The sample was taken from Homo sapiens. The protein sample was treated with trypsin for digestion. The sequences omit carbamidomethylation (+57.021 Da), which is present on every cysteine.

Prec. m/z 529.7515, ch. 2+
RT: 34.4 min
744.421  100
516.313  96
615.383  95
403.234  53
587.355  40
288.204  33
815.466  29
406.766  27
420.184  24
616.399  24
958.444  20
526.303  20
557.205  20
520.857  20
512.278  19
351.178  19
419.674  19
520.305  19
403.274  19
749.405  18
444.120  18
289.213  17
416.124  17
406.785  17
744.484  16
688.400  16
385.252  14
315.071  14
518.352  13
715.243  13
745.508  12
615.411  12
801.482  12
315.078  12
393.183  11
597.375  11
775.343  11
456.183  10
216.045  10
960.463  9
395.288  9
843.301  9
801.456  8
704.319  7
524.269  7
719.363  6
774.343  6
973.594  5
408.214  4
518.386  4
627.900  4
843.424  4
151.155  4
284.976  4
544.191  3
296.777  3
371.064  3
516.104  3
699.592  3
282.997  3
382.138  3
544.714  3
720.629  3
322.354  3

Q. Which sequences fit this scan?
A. Y[Phospho]AEVLDLR (99%)

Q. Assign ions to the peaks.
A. 288.204 (y2); 403.234 (y3); 516.313 (y4); 615.383 (y5); 744.421 (y6); 815.466 (y7); 315.071 (b2); 444.120 (b3); 597.375 (y5-18); 216.045 (a1); 416.124 (a3)

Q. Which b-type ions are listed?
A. b2 and b3.

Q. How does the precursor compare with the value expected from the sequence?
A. We calculate m/z 529.7495, so the error is +3.7 ppm.

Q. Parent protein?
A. DNA-directed RNA polymerase I subunit RPA1 (POLR1A, O95602), residues 1591 to 1598.

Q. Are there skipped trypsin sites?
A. No missed sites.